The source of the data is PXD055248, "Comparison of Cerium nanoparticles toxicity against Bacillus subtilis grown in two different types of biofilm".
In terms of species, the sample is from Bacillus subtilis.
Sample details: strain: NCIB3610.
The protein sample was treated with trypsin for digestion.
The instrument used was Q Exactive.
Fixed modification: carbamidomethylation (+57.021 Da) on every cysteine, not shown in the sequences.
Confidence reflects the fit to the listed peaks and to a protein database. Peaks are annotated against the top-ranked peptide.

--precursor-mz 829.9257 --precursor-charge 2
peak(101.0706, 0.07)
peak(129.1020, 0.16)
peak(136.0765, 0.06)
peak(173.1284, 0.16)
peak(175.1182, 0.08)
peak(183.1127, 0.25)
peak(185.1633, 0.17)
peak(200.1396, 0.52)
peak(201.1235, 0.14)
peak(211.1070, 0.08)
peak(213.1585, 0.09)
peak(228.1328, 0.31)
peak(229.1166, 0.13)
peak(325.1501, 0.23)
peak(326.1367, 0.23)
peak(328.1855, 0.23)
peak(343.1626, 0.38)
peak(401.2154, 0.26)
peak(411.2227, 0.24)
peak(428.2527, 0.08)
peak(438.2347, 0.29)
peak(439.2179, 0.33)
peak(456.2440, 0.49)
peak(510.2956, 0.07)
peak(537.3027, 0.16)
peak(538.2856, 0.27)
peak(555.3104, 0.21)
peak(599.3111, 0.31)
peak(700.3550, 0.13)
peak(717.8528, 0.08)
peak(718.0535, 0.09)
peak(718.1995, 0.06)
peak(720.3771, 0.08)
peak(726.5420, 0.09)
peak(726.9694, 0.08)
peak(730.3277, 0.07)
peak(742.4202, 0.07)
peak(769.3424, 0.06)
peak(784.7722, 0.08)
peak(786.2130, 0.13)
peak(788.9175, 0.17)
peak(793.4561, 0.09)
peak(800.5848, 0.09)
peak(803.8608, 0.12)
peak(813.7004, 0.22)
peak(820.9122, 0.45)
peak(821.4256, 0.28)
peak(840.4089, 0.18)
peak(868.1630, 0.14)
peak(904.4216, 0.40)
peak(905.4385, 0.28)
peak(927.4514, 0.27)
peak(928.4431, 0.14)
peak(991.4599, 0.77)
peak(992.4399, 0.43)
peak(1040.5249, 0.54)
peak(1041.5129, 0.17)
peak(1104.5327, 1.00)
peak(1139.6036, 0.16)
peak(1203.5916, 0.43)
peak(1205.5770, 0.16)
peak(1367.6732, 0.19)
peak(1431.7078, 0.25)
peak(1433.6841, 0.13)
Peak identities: a1 = 101.0706, int(LS-CO) = 173.1284, y1 = 175.1182, int(LS-H2O) = 183.1127, int(LV-CO) = 185.1633, a2 = 200.1396, int(LS) = 201.1235, b2-NH3 = 211.1070, int(LV) = 213.1585, b2 = 228.1328, int(DL) = 229.1166, b3-H2O = 325.1501, b3-NH3 = 326.1367, int(VDL) = 328.1855, b3 = 343.1626, y3 = 401.2154, b4-H2O = 438.2347, b4-NH3 = 439.2179, b4 = 456.2440, b5-H2O = 537.3027, b5-NH3 = 538.2856, b5 = 555.3104, y5 = 599.3111, y6 = 700.3550, prec-H2O++ = 820.9122, y8 = 904.4216, y9-CH4SO = 927.4514, y9 = 991.4599, y10 = 1104.5327, y11-CH4SO = 1139.6036, y11 = 1203.5916, y13 = 1431.7078
What it could be:
  QVDLVLSGM(ox)TPTPER - firm
Monoisotopic mass: 1657.8345 Da; Share of listed intensity explained: 66%; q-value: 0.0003; Protein match: Arginine-binding extracellular protein ArtP (artP, P54535); Location: 90-104; Organism: Bacillus subtilis; Residues whose order the peaks leave open: Q1-V2, G8-M9, P11-T12, P13-E14